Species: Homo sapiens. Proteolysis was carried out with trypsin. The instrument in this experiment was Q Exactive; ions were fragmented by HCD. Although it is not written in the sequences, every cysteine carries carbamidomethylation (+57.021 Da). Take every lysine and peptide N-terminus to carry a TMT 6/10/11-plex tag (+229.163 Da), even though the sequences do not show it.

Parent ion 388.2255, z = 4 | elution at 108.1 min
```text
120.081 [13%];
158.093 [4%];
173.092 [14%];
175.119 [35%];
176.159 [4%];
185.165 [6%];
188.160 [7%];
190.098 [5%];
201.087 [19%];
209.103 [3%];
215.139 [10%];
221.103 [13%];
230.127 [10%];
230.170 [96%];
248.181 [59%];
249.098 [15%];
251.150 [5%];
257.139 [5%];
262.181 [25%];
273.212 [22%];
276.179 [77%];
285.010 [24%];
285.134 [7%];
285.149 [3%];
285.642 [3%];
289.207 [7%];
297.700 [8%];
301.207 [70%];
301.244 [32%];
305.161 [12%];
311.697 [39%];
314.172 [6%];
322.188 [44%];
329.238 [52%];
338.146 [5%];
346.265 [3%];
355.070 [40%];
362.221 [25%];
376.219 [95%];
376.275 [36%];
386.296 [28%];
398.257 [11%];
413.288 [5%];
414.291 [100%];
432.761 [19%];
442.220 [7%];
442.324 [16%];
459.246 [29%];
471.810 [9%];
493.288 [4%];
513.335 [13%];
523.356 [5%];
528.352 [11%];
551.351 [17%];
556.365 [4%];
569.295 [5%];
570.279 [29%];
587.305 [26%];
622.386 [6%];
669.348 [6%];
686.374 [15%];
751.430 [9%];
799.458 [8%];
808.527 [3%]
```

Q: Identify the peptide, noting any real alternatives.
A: ALHAELVQHFR (high, 99%)

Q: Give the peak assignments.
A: {"120.08": "immonium F", "158.09": "y1-17", "173.09": "int. AE-28", "175.12": "y1", "201.09": "int. AE", "209.10": "int. HA", "230.13": "y3^2+", "230.17": "whole tag", "251.15": "int. LH", "257.14": "int. HF-28", "273.21": "a1", "276.18": "b3^2+", "285.13": "int. HF", "285.64": "y4-17^2+", "301.21": "b1", "305.16": "y2-17", "311.70": "b4^2+", "314.17": "int. AEL", "322.19": "y2", "338.15": "int. HAE", "376.22": "b5^2+", "386.30": "a2", "414.29": "b2", "432.76": "b6^2+", "442.22": "y3-17", "459.25": "y3", "523.36": "a3", "551.35": "b3", "569.30": "y4-18", "570.28": "y4-17", "587.31": "y4", "622.39": "b4", "669.35": "y5-17", "686.37": "y5", "751.43": "b5", "799.46": "y6"}